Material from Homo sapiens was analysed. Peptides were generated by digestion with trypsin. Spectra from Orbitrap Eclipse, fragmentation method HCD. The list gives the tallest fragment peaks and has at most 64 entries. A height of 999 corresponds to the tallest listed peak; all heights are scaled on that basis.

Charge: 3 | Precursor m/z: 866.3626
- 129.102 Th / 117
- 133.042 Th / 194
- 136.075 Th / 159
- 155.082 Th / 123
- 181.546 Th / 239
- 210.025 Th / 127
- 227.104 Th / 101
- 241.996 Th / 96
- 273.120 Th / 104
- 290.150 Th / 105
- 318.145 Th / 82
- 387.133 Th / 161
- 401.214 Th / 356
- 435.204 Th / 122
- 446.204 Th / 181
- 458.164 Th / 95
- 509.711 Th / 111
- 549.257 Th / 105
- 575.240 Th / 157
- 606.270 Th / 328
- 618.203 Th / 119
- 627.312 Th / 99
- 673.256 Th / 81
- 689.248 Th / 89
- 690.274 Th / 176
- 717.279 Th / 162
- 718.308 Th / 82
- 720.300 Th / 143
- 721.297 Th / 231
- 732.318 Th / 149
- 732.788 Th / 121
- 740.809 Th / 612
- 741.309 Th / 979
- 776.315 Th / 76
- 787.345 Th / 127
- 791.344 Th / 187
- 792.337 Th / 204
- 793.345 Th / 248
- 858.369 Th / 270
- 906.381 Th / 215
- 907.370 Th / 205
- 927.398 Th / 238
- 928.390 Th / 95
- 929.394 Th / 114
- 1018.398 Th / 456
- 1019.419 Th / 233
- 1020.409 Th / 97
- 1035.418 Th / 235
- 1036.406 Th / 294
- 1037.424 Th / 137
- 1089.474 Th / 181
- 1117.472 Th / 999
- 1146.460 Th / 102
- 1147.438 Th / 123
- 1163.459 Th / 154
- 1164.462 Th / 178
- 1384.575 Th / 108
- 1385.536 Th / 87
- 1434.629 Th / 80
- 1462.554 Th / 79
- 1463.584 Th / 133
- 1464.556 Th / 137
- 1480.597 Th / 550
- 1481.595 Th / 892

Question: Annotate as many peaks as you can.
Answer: 435.204 y3, 606.270 y5, 720.300 y6, 791.344 y7, 906.381 y8, 1035.418 y9, 1163.459 y10, 1480.597 y13, 740.809 y13^2, 401.214 b5, 627.312 b7, 787.345 b8, 858.369 b9, 1018.398 b10, 509.711 b10^2, 1117.472 b11, 1434.629 b14, 129.102 y1-H2O, 1146.460 y10-NH3, 1463.584 y13-NH3, 1089.474 a11, 155.082 int. PG, 227.104 int. PE, 273.120 int. SGGA, 318.145 int. PGY, 387.133 int. PEC(+57.02), 446.204 int. PGYQ, 618.203 int. PEC(+57.02)AC(+57.02), 690.274 int. PGYQED, 133.042 immonium C(cam), 136.075 immonium Y, 741.309 y13^2+i, 1164.462 y10+i, 1481.595 y13+i

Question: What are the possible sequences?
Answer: {"KSGGAPEC(+57.02)AC(+57.02)VPGYQEDANGNC(+57.02)QK": "99%"}

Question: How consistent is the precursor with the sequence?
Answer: Theoretical m/z 866.3653; mass error -3.1 ppm.